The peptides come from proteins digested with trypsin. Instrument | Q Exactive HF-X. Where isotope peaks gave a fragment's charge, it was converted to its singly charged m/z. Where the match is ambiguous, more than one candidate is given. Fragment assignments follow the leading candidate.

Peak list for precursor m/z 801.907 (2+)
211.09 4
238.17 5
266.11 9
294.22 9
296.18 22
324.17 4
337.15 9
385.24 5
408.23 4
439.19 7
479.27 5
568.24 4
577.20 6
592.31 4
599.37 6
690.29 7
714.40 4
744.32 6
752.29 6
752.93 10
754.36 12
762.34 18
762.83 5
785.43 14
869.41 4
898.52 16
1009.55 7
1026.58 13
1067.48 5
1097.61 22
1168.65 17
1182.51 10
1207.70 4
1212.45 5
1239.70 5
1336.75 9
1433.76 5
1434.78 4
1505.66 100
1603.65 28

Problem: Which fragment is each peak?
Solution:
* 238.17 = y2 +SK[Label:2H(4)]
* 385.24 = y3 +F
* 599.37 = y5 +TL
* 714.40 = y6 +D
* 785.43 = y7 +A
* 898.52 = y8 +L
* 1026.58 = y9 +Q
* 1097.61 = y10 +A
* 1168.65 = y11 +A
* 1239.70 = y12 +A
* 1336.75 = y13 +P
* 1009.55 = y9-NH3
* 408.23 = b5-H3PO4
* 479.27 = b6-H3PO4

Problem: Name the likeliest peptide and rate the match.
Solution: VS[Phospho]PAAAQLADTLFSK[Label:2H(4)]
Reliability: 99%
Alternative assignments: nothing close

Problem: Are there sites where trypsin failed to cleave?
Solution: No, none.

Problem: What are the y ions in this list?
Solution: y2, y3, y5, y6, y7, y8, y9, y10, y11, y12 and y13.

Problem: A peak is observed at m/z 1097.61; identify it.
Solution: What appears at m/z 1097.61 is y10, namely the last 10 residues (AQLADTLFSK), charge 1+.